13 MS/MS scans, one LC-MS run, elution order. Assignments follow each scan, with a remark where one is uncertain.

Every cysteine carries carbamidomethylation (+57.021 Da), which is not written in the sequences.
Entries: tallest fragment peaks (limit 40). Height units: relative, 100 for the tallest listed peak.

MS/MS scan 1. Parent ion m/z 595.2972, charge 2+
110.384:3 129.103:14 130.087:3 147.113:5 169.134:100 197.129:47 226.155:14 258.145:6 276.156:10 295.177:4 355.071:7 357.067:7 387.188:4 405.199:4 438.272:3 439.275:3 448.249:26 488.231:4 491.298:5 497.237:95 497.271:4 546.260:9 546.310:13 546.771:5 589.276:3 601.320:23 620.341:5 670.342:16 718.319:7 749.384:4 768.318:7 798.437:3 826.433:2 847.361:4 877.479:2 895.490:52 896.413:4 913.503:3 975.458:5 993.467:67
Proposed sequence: PVPKS[+79.9663]PVEEK
Confidence in the match: near certain
Next best: n/a
Modified residues: phosphorylation on S5 | Mass error: +0.6 ppm | Intensity explained: 90% | Protein match: Neurofilament medium polypeptide (NEFM, P07197) | Protein's organism: Homo sapiens
Ions assigned: 169.134 (a2) | 497.237 (y8++) | 993.467 (y8) | 895.490 (y8-H3PO4) | 197.129 (b2) | 448.249 (y8-H3PO4++) | 601.320 (y5) | 670.342 (y6-H3PO4) | 129.103 (y1-H2O) | 226.155 (int PK) | 546.310 (prec-H3PO4++) | 276.156 (y2) | 718.319 (int PKS[+79.9663]PVE) | 768.318 (y6) | 258.145 (y2-H2O) | 147.113 (y1) | 975.458 (y8-H2O) | 546.771 (y9++) | 491.298 (b5-H3PO4) | 405.199 (y3) | 387.188 (y3-H2O) | 488.231 (y8-H2O++) | 896.413 (y7) | 798.437 (y7-H3PO4) | 130.087 (y1-NH3) | 589.276 (b5)

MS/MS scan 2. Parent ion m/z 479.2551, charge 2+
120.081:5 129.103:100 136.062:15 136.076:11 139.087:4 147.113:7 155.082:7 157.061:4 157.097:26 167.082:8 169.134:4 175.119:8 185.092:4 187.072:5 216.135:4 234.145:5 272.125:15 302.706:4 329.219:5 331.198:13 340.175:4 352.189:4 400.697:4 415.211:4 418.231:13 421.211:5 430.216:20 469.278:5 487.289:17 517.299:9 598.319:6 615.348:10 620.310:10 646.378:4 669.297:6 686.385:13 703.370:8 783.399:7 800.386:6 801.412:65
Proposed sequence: GVDAQGTLS[-18.0106]K
Confidence in the match: toss-up
Next best: GVDAQGT[-18.0106]LSK [long shot]
Localization is not certain.
Ions assigned, taking the likeliest candidate: 129.103 (a2) | 801.412 (y8) | 157.097 (b2) | 487.289 (y5) | 272.125 (b3) | 686.385 (y7) | 615.348 (y6) | 783.399 (y8-H2O) | 147.113 (y1) | 598.319 (y6-NH3) | 329.219 (y3) | 187.072 (int DA) | 469.278 (y5-H2O) | 216.135 (y2) | 139.087 (b2-H2O)

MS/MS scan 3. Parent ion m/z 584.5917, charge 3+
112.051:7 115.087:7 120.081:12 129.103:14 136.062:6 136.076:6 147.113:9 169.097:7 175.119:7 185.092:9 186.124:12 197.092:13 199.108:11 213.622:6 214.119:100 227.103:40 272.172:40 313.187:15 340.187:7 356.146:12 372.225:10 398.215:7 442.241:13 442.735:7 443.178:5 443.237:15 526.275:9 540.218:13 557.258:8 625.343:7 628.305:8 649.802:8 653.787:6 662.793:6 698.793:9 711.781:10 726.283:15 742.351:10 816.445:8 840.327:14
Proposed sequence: VNVPEESRN[+0.9840]GETS[+79.9663]PR
Confidence in the match: likely
Next best: n/a
Ions assigned: 214.119 (b2) | 272.172 (y2) | 227.103 (int PE) | 726.283 (y6) | 313.187 (b3) | 442.241 (y4-H3PO4) | 540.218 (y4) | 197.092 (b2-NH3) | 356.146 (int PEE) | 186.124 (a2) | 199.108 (int PE-CO) | 711.781 (y12-NH3++) | 628.305 (y6-H3PO4) | 175.119 (y1) | 443.178 (int PEES)

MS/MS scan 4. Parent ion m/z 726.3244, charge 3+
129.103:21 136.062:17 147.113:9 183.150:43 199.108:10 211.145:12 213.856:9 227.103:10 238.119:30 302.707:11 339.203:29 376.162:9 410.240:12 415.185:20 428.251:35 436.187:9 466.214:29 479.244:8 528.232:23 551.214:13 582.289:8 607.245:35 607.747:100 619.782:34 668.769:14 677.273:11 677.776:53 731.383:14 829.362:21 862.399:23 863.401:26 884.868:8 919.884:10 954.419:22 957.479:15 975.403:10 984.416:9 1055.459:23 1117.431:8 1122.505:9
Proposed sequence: PLQAGDGEEGPAPEPHS[+79.9663]PPSK
Confidence in the match: very likely
Next best: n/a
Modified residues: phosphorylation on S17 | Mass error: +1.8 ppm | Intensity explained: 42% | Protein match: Proline-rich transmembrane protein 2 (PRRT2, Q7Z6L0) | Protein's organism: Homo sapiens
Ions assigned: 183.150 (a2) | 428.251 (y4) | 339.203 (b3) | 528.232 (y9++) | 1055.459 (y9) | 954.419 (b10) | 829.362 (y7) | 129.103 (y1-H2O) | 415.185 (y7++) | 957.479 (y9-H3PO4) | 731.383 (y7-H3PO4) | 211.145 (b2) | 410.240 (b4) | 975.403 (y19-NH3++) | 919.884 (y18++) | 147.113 (y1) | 1122.505 (b12) | 479.244 (y9-H3PO4++) | 582.289 (b6)

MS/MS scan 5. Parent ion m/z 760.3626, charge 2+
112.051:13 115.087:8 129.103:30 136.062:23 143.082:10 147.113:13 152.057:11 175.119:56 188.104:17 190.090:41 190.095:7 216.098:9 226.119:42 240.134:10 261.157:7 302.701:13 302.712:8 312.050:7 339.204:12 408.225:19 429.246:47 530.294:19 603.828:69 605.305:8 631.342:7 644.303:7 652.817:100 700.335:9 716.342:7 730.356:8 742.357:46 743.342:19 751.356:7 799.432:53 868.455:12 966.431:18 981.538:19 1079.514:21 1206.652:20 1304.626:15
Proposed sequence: NTPQLS[+79.9663]PATTPANK
Confidence in the match: near certain
Next best: n/a
Modified residues: phosphorylation on S6 | Mass error: +1.8 ppm | Intensity explained: 63% | Protein match: GTPase-activating protein and VPS9 domain-containing protein 1 (GAPVD1, Q14C86) | Protein's organism: Homo sapiens
Ions assigned: 652.817 (y12++) | 603.828 (y12-H3PO4++) | 799.432 (y8) | 429.246 (y4) | 226.119 (int PQ) | 129.103 (y1-H2O) | 1079.514 (y10) | 1206.652 (y12-H3PO4) | 981.538 (y10-H3PO4) | 530.294 (y5) | 966.431 (y9) | 188.104 (a2) | 1304.626 (y12) | 147.113 (y1) | 339.204 (int PQL) | 868.455 (y9-H3PO4) | 216.098 (b2) | 751.356 (prec-H2O++) | 261.157 (y2) | 644.303 (y12-NH3++) | 631.342 (y6)

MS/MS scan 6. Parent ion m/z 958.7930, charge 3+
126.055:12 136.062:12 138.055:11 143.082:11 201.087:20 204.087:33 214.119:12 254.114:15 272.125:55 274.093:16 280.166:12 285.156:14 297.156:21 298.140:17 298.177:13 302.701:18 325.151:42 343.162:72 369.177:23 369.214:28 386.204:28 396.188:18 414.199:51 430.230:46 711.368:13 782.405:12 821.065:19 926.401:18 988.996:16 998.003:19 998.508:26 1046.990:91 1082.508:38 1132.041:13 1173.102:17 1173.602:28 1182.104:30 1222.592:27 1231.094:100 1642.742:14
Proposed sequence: EAAAAPTVAPGPAQPGHVS[+79.9663]PTPATTSPGEK
Confidence in the match: long shot
Next best: EAAAAPTVAPGPAQPGHVSPTPATTS[+79.9663]PGEK [long shot]; EAAAAPTVAPGPAQPGHVSPT[+79.9663]PATTSPGEK [long shot]; EAAAAPTVAPGPAQPGHVSPTPAT[+79.9663]TSPGEK [long shot]
Localization is not certain.
Protein match: Numb-like protein (NUMBL, Q9Y6R0) | Protein's organism: Homo sapiens
Ions assigned, taking the likeliest candidate: 1231.094 (y25++) | 1046.990 (y21++) | 343.162 (b4) | 272.125 (b3) | 414.199 (b5) | 430.230 (y4) | 325.151 (b4-H2O) | 1082.508 (y22++) | 1182.104 (y25-H3PO4++) | 386.204 (a5) | 369.214 (int APTV) | 998.508 (y21-H3PO4++ isotope) | 297.156 (int PAQ) | 201.087 (b2) | 998.003 (y21-H3PO4++) | 396.188 (b5-H2O) | 254.114 (b3-H2O) | 285.156 (int AAAA) | 1642.742 (y16) | 711.368 (b8) | 298.177 (int PTV) | 1132.041 (y23++) | 214.119 (int AAA) | 280.166 (int PTV-H2O) | 782.405 (b9) | 143.082 (int AA)

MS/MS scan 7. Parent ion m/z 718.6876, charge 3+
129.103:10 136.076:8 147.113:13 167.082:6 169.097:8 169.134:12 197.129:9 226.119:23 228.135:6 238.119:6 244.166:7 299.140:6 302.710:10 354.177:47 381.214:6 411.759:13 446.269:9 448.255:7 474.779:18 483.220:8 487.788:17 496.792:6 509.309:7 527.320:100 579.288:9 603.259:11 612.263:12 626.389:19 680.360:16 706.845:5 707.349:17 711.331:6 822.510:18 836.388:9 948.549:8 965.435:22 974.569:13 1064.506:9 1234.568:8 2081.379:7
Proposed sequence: PQQPQQEEVTS[+79.9663]PVVPPSVK
Confidence in the match: near certain
Next best: n/a
Modified residues: phosphorylation on S11 | Mass error: +0.2 ppm | Intensity explained: 71% | Protein match: Nuclear receptor-binding protein (NRBP1, Q9UHY1) | Protein's organism: Homo sapiens
Ions assigned: 527.320 (y5) | 354.177 (b3) | 226.119 (b2) | 965.435 (b8) | 626.389 (y6) | 822.510 (y8) | 707.349 (b6) | 411.759 (y8++) | 147.113 (y1) | 169.134 (int PV-CO) | 612.263 (int PQQEE) | 129.103 (y1-H2O) | 579.288 (b5) | 197.129 (int PV) | 446.269 (y9-H3PO4++) | 836.388 (b7) | 1064.506 (b9) | 483.220 (int PQQE) | 1234.568 (b11-H3PO4) | 509.309 (y5-H2O) | 711.331 (int PQQEEV) | 496.792 (y10-H3PO4++) | 381.214 (int VPPS)

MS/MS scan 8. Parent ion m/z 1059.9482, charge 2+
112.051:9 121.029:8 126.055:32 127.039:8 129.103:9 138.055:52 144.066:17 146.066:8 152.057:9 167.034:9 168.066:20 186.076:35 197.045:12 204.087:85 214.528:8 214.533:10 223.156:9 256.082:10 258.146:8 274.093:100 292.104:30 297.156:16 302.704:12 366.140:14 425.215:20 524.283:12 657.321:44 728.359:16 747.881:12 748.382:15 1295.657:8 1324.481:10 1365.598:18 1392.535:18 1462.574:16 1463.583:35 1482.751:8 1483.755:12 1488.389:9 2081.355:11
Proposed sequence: HSSLPTES[+79.9663]DEDIAPAQQVD
Confidence in the match: toss-up
Next best: HSSLPT[+79.9663]ESDEDIAPAQQVD [long shot]
Localization is not certain.
Ions assigned, taking the likeliest candidate: 657.321 (y6) | 425.215 (b4) | 1462.574 (b13) | 728.359 (y7)

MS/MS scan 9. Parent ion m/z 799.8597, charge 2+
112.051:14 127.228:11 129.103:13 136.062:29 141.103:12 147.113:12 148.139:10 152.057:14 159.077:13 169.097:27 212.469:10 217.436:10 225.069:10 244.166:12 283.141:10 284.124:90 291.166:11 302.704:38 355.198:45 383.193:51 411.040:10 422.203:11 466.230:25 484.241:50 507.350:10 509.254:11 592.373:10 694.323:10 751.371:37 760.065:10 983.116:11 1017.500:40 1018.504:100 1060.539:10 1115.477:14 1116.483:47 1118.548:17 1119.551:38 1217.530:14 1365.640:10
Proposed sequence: PADVTPLNGFS[+79.9663]EGSK
Confidence in the match: likely
Next best: PADVTPLNGFSEGS[+79.9663]K [long shot]
Localization is not certain.
Protein match: Microtubule-associated protein 1B (MAP1B, P46821) | Protein's organism: Homo sapiens
Ions assigned, taking the likeliest candidate: 284.124 (b3) | 383.193 (b4) | 484.241 (b5) | 355.198 (a4) | 1017.500 (y10-H3PO4) | 169.097 (b2) | 466.230 (b5-H2O) | 1118.548 (y11-H3PO4) | 1115.477 (y10) | 129.103 (y1-H2O) | 147.113 (y1) | 141.103 (a2) | 291.166 (y3) | 509.254 (y10-H3PO4++)

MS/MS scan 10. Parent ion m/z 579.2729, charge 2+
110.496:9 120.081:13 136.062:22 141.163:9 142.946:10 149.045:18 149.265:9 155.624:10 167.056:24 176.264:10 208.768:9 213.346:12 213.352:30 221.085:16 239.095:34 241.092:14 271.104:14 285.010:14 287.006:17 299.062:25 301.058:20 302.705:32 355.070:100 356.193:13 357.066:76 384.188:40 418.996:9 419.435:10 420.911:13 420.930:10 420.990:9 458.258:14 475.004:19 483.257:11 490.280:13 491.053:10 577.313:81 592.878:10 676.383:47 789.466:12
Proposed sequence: SGGS[+79.9663]LVSMLAR
Confidence in the match: very likely
Next best: n/a
Modified residues: phosphorylation on S4 | Mass error: +0.1 ppm | Intensity explained: 27% | Protein match: 6-phosphogluconolactonase (PGLS, O95336) | Protein's organism: Homo sapiens
Ions assigned: 577.313 (y5) | 676.383 (y6) | 384.188 (b5-H3PO4) | 271.104 (b4-H3PO4) | 458.258 (y9-H3PO4++) | 490.280 (y4) | 789.466 (y7) | 483.257 (b6-H3PO4)

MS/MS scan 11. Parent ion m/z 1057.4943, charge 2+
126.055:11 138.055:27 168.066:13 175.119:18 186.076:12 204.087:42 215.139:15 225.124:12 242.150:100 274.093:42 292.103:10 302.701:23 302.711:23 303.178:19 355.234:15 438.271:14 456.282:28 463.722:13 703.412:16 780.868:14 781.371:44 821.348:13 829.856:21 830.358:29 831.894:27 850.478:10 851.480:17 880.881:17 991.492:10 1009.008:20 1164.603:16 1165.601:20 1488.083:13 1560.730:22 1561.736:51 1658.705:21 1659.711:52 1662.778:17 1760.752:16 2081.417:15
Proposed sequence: LQITPDS[+79.9663]N[+0.9840]GEQFSSLIQR
Confidence in the match: very likely
Next best: n/a
Modified residues: phosphorylation on S7 and deamidation on N8 | Mass error: +0.6 ppm | Intensity explained: 42% | Protein match: E3 ubiquitin-protein ligase NEDD4-like (NEDD4L, Q96PU5) | Protein's organism: Homo sapiens
Ions assigned: 242.150 (b2) | 830.358 (y14++ isotope) | 456.282 (b4) | 1560.730 (y14-H3PO4) | 1658.705 (y14) | 829.856 (y14++) | 1165.601 (y10 isotope) | 303.178 (y2) | 175.119 (y1) | 1164.603 (y10) | 703.412 (y6) | 355.234 (b3) | 780.868 (y14-H3PO4++) | 438.271 (b4-H2O) | 821.348 (y14-NH3++) | 225.124 (b2-NH3) | 850.478 (y7)

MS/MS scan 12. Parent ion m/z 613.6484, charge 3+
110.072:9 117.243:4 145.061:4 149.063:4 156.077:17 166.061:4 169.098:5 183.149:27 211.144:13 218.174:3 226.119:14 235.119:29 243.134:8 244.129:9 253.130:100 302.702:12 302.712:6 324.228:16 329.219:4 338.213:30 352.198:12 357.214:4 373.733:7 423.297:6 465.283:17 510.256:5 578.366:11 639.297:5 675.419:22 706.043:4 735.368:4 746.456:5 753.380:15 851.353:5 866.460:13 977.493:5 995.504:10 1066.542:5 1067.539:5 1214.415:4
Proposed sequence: GSVIS[+79.9663]PTELEAPILVPH
Confidence in the match: very likely
Next best: GSVISPT[+79.9663]ELEAPILVPH [long shot]
Localization is not certain.
Modified residues: phosphorylation on S5 | Mass error: +0.4 ppm | Intensity explained: 88% | Protein match: Vacuolar protein sorting-associated protein 52 homolog (VPS52, Q8N1B4) | Protein's organism: Homo sapiens
Ions assigned, taking the likeliest candidate: 253.130 (y2) | 338.213 (y6++) | 235.119 (y2-H2O) | 183.149 (int PI-CO) | 675.419 (y6) | 156.077 (y1) | 465.283 (y4) | 324.228 (int PIL) | 753.380 (b8-H3PO4) | 226.119 (b3-H2O) | 211.144 (int PI) | 866.460 (b9-H3PO4) | 352.198 (y3) | 578.366 (y5) | 995.504 (b10-H3PO4) | 110.072 (H immonium) | 244.129 (b3) | 243.134 (int EL) | 373.733 (y7++) | 423.297 (int PILV) | 746.456 (y7) | 1067.539 (b11-H3PO4 isotope) | 851.353 (b8) | 1066.542 (b11-H3PO4) | 169.098 (int AP) | 145.061 (b2) | 357.214 (b4) | 329.219 (a4)

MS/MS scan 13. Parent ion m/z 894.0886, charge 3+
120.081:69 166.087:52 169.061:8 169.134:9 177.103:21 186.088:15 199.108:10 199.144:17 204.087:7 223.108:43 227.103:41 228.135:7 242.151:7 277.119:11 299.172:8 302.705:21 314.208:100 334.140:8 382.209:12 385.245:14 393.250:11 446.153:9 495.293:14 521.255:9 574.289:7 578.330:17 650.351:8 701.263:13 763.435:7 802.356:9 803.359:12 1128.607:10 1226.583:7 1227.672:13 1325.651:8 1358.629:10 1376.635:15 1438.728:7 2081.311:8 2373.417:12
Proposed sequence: GQPVLT[+79.9663]PPDQLVIANIDQSDFEGF
Confidence in the match: very likely
Next best: n/a
Modified residues: phosphorylation on T6 | Mass error: -1.1 ppm | Intensity explained: 48% | Protein match: Protein kinase C alpha type (PRKCA, P17252) | Protein's organism: Homo sapiens
Ions assigned: 120.081 (F immonium) | 166.087 (y1) | 223.108 (y2) | 578.330 (b6-H3PO4) | 186.088 (b2) | 495.293 (b5) | 1227.672 (b12-H3PO4) | 382.209 (b4) | 277.119 (int FE) | 1128.607 (b11-H3PO4) | 446.153 (int DQSD) | 299.172 (int IAN) | 334.140 (y3-H2O) | 1325.651 (b12) | 169.061 (b2-NH3) | 650.351 (int PPDQLV) | 242.151 (int QL) | 1226.583 (b11) | 1438.728 (b13) | 228.135 (int NI)

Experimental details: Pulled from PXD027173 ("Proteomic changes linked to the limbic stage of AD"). The sample was prepared from Homo sapiens. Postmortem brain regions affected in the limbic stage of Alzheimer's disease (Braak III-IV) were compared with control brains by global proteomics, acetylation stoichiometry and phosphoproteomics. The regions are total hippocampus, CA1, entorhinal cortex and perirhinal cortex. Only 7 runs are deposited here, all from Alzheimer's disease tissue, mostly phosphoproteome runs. Enzymatic digestion was performed using trypsin. Mass spectrometer: Q Exactive HF. Fragmentation method: HCD.